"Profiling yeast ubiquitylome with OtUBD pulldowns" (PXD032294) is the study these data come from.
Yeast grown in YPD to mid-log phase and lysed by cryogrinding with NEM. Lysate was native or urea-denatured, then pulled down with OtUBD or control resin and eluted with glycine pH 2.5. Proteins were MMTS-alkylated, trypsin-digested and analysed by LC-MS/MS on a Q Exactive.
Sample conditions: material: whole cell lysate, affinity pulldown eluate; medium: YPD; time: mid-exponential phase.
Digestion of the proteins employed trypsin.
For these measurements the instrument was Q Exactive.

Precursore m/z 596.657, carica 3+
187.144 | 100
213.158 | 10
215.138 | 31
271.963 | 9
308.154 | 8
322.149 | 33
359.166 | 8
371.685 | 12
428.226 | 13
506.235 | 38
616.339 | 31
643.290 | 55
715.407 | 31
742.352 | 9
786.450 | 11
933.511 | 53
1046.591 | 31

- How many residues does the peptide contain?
  A total of 15 residues.

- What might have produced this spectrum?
  #1 RSDFHVLFAVAQELR (high)

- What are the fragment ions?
  213.16	internal-VL
322.15	b5++
359.17	b3+
371.69	b6++
428.23	b7++
506.24	b4+
616.34	y5+
643.29	b5+
715.41	y6+
742.35	b6+
786.45	y7+
933.51	y8+
1046.59	y9+

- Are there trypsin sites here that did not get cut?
  No cut occurred after R1, so the count is 1.

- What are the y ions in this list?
  y5, y6, y7, y8 and y9.